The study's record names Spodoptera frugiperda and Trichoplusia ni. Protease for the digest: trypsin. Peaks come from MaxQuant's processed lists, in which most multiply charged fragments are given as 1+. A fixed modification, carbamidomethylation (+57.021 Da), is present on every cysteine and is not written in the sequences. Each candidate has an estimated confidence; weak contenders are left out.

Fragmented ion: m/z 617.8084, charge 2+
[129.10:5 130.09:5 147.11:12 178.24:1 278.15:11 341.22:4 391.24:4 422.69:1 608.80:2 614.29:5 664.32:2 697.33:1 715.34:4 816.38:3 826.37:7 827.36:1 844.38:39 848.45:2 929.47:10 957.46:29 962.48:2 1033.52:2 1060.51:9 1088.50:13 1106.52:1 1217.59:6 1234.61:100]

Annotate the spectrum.
147.11 = y1 +K | 278.15 = y2 +M | 391.24 = y3 +L | 614.29 = b5 | 715.34 = b6 +T | 844.38 = b7 +E | 422.69 = b7++ | 957.46 = b8 +L | 1088.50 = b9 +M | 129.10 = y1-H2O | 130.09 = y1-NH3 | 697.33 = b6-H2O | 826.37 = b7-H2O | 827.36 = b7-NH3 | 816.38 = a7 | 929.47 = a8 | 1060.51 = a9 | 608.80 = precursor-H2O++ | 1234.61 = precursor

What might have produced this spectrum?
NRDVETELMK [0.99]

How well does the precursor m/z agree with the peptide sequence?
The m/z should be 617.8084 in theory, so the error is -0.1 ppm.

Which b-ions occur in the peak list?
b5, b6, b7, b8 and b9.

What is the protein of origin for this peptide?
NADH dehydrogenase [ubiquinone] 1 alpha subcomplex subunit 13 (LOC113493846, A0A7E5VHF0, Trichoplusia ni), residues 93 to 102.

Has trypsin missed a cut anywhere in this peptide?
Yes: after R2 (1 in all).